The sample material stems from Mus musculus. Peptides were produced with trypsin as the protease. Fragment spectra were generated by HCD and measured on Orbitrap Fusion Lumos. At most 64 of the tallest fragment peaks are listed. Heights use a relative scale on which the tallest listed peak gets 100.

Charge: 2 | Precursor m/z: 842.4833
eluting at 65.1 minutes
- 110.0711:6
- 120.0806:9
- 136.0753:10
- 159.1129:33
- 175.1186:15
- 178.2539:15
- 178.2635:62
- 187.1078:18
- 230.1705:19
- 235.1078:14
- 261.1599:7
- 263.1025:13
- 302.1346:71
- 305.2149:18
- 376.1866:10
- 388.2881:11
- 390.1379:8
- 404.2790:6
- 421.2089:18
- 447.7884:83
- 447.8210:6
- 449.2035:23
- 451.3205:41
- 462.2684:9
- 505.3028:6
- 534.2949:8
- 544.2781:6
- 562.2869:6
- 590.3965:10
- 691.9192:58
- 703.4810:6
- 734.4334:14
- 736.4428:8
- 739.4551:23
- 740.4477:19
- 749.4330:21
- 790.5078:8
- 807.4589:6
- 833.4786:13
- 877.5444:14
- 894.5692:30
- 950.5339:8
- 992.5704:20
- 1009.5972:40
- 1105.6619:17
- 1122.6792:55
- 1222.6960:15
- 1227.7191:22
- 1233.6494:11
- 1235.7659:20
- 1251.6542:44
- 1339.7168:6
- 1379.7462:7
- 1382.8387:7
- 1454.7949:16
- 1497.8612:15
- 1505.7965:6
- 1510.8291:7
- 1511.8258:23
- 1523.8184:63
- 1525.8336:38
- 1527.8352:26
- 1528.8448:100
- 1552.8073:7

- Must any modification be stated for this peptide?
  Yes, namely a TMTpro tag on K12.

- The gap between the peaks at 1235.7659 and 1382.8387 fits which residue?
  The interval measures 147.0728 and matches phenylalanine (F), residue mass 147.0684.

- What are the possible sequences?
  1) SVDFLLDSSLRK(+304.21) (99%)

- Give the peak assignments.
  451.3205 y_1+
894.5692 y_5+
1009.5972 y_6+
505.3028 y_6++
1122.6792 y_7+
1235.7659 y_8+
1382.8387 y_9+
691.9192 y_9++
1497.8612 y_10+
749.4330 y_10++
187.1078 b_2+
302.1346 b_3+
449.2035 b_4+
562.2869 b_5+
1233.6494 b_11+
590.3965 y_2-NH3+
703.4810 y_3-NH3+
790.5078 y_4-NH3+
877.5444 y_5-NH3+
992.5704 y_6-NH3+
1105.6619 y_7-NH3+
544.2781 b_5-H2O+
159.1129 a_2+
421.2089 a_4+
534.2949 a_5+
833.4786 precursor-H2O++
235.1078 internal DF-CO
261.1599 internal FL
263.1025 internal DF
376.1866 internal DFL
120.0806 F immonium
305.2149 cleaved tag

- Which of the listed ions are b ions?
  b2, b3, b4, b5 and b11.

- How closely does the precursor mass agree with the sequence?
  Expected m/z 842.4837; deviation -0.4 ppm.

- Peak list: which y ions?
  y1, y5, y6, y7, y8, y9 and y10.

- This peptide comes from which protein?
  Mitochondrial fission process protein 1 (Mtfp1, Q9CRB8), residues 144 to 155.